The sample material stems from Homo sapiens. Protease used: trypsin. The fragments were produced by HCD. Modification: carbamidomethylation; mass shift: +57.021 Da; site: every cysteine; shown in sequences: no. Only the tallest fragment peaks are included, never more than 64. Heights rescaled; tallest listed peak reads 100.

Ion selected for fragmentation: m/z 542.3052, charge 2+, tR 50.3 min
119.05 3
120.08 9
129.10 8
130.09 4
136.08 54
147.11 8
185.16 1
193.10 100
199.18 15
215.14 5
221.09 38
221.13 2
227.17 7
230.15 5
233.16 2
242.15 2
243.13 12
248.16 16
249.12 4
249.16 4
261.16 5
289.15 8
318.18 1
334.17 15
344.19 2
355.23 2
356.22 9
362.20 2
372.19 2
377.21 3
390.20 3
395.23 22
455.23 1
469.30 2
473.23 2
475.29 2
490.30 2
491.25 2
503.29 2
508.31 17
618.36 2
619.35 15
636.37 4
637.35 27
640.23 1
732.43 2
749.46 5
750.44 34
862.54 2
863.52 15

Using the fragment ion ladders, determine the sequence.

Precursor at m/z 542.3052 and 2+, hence neutral mass 1082.596 Da.

The y series goes from the C-terminus, and its starting value is water plus a proton (19.018):
y1 147.11: +128.09 = K
y2 248.16: +101.05 = T
y3 395.23: +147.07 = F
y4 508.31: +113.08 = L/I
y5 637.35: +129.04 = maybe E
y6 750.44: +113.09 = L/I
y7 863.52: +113.08 = L/I
What remains between the final y ion and the whole peptide (MH+)? 220.08 = a gap, perhaps G + Y

With a proton (1.007) as the starting point, the b ladder from the N-terminus reads:
b2 221.09: +220.08 = a gap, perhaps G + Y
b3 334.17: +113.08 = L/I

The steps fix <gap 220.08>LL<gap 129.04>LFTK, where a mass stands for residues that they leave open. Any L could be I.

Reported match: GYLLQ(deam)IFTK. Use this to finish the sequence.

The gap of 220.08 is GY, calculated 220.085.
The gap of 129.04 is Q(deam), calculated 129.043.
Total: 1082.601 Da calculated, 1082.596 Da from the precursor.

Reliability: 99%
Matched peaks: 120.08 [Imm-F] | 129.10 [y1-H2O+] | 130.09 [y1-NH3+] | 136.08 [Imm-Y] | 147.11 [y1+] | 193.10 [a2+] | 199.18 [int LL-CO] | 215.14 [int LQ(deam)-CO] | 221.09 [b2+] | 221.13 [int FT-CO] | 227.17 [int LL] | 230.15 [y2-H2O+] | 233.16 [int IF-CO] | 243.13 [int LQ(deam)] | 248.16 [y2+] | 249.12 [int FT] | 261.16 [int IF] | 334.17 [b3+] | 344.19 [int IFT-H2O] | 356.22 [int LLQ(deam)] | 362.20 [int IFT] | 377.21 [y3-H2O+] | 390.20 [int Q(deam)IF] | 395.23 [y3+] | 469.30 [int LLQ(deam)I] | 490.30 [y4-H2O+] | 491.25 [int Q(deam)IFT] | 503.29 [int LQ(deam)IF] | 508.31 [y4+] | 619.35 [y5-H2O+] | 637.35 [y5+] | 732.43 [y6-H2O+] | 750.44 [y6+] | 863.52 [y7+]